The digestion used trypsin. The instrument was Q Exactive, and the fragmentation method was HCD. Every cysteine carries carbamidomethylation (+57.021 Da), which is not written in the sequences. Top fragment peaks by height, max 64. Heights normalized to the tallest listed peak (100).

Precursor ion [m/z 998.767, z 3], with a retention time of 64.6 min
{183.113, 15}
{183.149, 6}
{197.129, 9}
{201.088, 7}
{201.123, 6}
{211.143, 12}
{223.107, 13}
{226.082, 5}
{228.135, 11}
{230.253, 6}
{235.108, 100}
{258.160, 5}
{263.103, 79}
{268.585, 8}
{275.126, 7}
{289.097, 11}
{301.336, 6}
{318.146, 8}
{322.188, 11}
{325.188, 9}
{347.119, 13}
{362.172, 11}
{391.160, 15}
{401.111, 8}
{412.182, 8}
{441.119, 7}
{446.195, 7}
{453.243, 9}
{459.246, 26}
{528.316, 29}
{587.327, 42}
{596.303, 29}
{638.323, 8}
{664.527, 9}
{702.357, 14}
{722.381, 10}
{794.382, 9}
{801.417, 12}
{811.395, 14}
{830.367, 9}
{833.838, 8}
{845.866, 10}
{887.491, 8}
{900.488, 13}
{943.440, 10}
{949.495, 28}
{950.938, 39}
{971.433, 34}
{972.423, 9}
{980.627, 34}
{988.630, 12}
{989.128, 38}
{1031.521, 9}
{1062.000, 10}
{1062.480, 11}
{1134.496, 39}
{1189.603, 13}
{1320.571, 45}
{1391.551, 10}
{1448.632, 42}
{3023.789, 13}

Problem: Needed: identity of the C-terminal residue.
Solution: R, that is, arginine.

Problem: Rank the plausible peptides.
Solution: DFVWCQEEPLNQGAWYCSQHHFR [99%]

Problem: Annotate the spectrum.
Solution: 235.108: a2, 263.103: b2, 1320.571: y9, 1448.632: y11, 950.938: y15^2, 1134.496: y8, 971.433: y7, 596.303: y4, 459.246: y3, 811.395: y6, 347.119: internal-WC, 211.143: internal-PL, 362.172: b3, 322.188: y2, 228.135: internal-LN, 289.097: internal-CQ, 845.866: y13^2, 453.243: internal-PLNQ, 325.188: internal-PLN, 275.126: internal-HH, 183.149: internal-PL-CO

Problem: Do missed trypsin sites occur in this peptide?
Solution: No.

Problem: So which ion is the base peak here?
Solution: Peak m/z 235.108 -> a2: the first 2 residues (DF), charge 1+, minus CO.

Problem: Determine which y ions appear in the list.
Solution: y2, y3, y4, y6, y7, y8, y9, y11, y13 and y15.